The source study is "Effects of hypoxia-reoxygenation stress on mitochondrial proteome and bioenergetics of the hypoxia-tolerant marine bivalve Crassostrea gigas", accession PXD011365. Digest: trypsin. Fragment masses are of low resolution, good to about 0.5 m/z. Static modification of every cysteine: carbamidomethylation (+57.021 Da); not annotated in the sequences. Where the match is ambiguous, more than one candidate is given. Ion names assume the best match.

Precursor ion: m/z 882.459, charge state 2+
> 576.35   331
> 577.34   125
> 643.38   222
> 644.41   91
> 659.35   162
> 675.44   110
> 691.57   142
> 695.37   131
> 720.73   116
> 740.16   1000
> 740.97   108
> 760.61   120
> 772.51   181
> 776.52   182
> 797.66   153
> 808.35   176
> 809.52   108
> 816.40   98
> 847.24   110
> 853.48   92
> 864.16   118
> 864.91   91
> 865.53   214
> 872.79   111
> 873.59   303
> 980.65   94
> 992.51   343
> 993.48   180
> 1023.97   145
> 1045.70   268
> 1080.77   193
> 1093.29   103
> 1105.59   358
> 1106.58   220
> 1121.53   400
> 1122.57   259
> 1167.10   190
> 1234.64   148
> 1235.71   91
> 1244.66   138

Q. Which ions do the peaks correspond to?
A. y6 = 576.35; y6 isotope = 577.34; b6 = 643.38; b6 isotope = 644.41; y7 = 675.44; y13^2 = 691.57; y14^2 = 740.16; b7 = 772.51; y8 = 776.52; y15^2 = 797.66; precursor-H2O^2 = 873.59; y10 = 992.51; y10 isotope = 993.48; y11 = 1121.53; y11 isotope = 1122.57; y12 = 1234.64; y12 isotope = 1235.71

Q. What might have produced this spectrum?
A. IGDPFLEDTTVGATISK
Certainty: very high, 99%

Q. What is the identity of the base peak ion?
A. For m/z 740.16, the assignment is y14^2: the last 14 residues (PFLEDTTVGATISK), charge 2+.

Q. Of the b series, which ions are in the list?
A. b6 and b7.

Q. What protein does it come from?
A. Betaine aldehyde dehydrogenase (CGI_10007355, K1Q463), residues 90 to 106.

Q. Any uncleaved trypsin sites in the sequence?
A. Zero.